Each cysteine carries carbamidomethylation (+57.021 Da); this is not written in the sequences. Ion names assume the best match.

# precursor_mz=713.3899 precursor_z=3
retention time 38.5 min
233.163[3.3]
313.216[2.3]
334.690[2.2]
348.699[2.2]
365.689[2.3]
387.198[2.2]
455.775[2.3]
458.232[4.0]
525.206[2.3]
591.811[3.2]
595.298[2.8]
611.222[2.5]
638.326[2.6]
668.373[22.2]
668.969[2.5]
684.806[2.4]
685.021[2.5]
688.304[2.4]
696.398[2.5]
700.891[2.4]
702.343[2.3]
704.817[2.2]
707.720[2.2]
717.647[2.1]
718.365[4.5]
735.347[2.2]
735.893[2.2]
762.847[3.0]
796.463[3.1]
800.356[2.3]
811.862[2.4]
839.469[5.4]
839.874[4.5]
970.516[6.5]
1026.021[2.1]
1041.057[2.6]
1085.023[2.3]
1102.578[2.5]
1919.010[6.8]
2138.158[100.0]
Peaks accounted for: 334.690: y6²⁺, 387.198: y3, 458.232: y4, 668.373: y6, 707.720: prec-NH3³⁺, 735.893: b12²⁺, 796.463: y7, 839.469: b7, 970.516: b8, 2138.158: prec
Peptide: RIEQLAQMMQLKPIAPDR
How sure: high, 90%
Alternative assignments: -
Calculated mass: 2137.1500 Da
Explained intensity: 65%
Bond coverage: 6 of 17
From protein: Cell division protein FtsL (ftsL, A0A0H3CB25)
Location: 75-92
Taxon: Caulobacter vibrioides
Neutral mass: 2137.148 Da
Stretches of unproven order: R1-Q7, M9-L11, P13-I14, P16-R18

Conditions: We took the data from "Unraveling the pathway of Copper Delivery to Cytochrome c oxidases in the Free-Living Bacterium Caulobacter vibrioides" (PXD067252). This one is from Caulobacter vibrioides NA1000. Experimental condition: strain: NA1000; material: whole cells. The enzyme used for digestion was trypsin. Spectra were acquired on timsTOF Pro.